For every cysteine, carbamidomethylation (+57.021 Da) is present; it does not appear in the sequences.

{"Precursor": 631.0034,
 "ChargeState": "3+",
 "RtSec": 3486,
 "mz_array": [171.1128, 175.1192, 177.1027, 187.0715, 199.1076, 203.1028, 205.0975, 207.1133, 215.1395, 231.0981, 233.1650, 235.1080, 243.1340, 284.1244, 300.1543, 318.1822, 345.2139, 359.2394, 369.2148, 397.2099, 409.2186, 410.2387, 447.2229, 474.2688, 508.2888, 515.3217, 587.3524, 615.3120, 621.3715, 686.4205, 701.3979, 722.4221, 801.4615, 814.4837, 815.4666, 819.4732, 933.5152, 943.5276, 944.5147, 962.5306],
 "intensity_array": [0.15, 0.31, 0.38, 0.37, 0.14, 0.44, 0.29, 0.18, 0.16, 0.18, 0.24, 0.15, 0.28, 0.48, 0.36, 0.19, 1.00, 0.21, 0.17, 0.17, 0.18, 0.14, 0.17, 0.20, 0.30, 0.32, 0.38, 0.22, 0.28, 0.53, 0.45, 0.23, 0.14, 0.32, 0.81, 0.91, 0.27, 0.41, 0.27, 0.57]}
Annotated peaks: 175.1192 = y1+ | 203.1028 = a2+ | 231.0981 = b2+ | 284.1244 = int PAD | 300.1543 = a3+ | 397.2099 = int PADI | 409.2186 = y3+ | 410.2387 = y7++ | 508.2888 = y4+ | 615.3120 = int PADIFA | 621.3715 = y5+ | 722.4221 = y6+ | 801.4615 = y7-H2O+ | 819.4732 = y7+ | 933.5152 = y8+
Call: TEPADIFALNPTIVYAR
Confidence: 99%
Chemical formula: C87H135N21O26
Theoretical neutral mass: 1889.9887 Da
Mass error: -0.2 ppm
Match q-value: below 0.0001
Apparently also in the isolation window: GFIELWGLPTK, 2+, precursor 630.85. Ions: 205.0975 = b2+ | 318.1822 = b3+ | 345.2139 = y3+ | 447.2229 = b4+ | 515.3217 = y5+ | 701.3979 = y6+ | 814.4837 = y7+ | 943.5276 = y8+

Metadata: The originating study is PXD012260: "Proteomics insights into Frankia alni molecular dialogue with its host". Taxonomy: Frankia alni ACN14a. Sample conditions: strain: ACN14a. The peptides result from digestion with trypsin. The instrument in this experiment was Q Exactive.